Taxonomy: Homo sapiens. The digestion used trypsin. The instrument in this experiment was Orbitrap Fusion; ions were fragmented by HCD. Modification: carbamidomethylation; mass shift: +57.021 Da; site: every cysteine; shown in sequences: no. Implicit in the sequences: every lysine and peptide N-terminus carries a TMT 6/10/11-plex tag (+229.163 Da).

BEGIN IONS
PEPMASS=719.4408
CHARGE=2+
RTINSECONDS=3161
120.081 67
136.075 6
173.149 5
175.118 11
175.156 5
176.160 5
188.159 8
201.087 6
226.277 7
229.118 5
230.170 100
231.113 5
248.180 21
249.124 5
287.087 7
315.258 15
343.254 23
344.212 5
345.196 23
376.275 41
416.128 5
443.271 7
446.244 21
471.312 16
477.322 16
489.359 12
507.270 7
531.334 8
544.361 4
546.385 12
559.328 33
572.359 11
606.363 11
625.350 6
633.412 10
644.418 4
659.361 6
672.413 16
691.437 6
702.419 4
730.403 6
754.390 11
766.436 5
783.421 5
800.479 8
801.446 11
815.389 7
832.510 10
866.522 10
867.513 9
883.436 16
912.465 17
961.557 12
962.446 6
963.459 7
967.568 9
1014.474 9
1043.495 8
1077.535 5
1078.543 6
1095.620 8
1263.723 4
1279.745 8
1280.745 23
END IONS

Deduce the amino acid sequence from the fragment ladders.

Precursor: m/z 719.4408; charge: 2+; neutral mass: 1436.867 Da.

Start at 19.018 (water plus a proton) and follow the y series from the C-terminus:
y1 376.275: +357.257 = K(+229.16)
y2 477.322: +101.047 = T
y3 606.363: +129.041 = E
y5 866.522: +260.159 = a gap that may be F + L/I (this step gives no order)
y6 967.568: +101.046 = T
y7 1095.620: +128.052 = Q
Between the last y ion and the whole peptide (MH+): 342.25 = L/I with the terminal +229.16

In the b series, reading runs from the N-terminus and begins at a proton (1.007):
b1 343.254: +342.247 = L/I with the terminal +229.16
b2 471.312: +128.058 = Q
b3 572.359: +101.047 = T
b5 832.510: +260.151 = a gap that may be F + L/I (this step gives no order)
b6 961.557: +129.047 = E
From: last b ion; to: whole peptide (MH+ - H2O); difference: 458.31 = a gap that may be K(+229.16) + T (this step gives no order)

Partial sequence: LQT[260.151 Da]ETK. Read L as L or I.

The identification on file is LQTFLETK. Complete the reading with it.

The gap of 260.151 is FL, calculated 260.152.
Total: 1436.864 Da calculated, 1436.867 Da from the precursor.

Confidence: 0.99
Ions assigned:
376.275 → y1
477.322 → y2
606.363 → y3
866.522 → y5
967.568 → y6
1095.620 → y7
343.254 → b1
471.312 → b2
572.359 → b3
832.510 → b5
961.557 → b6
702.419 → y4-17
315.258 → a1
544.361 → a3
120.081 → F immonium
230.170 → whole tag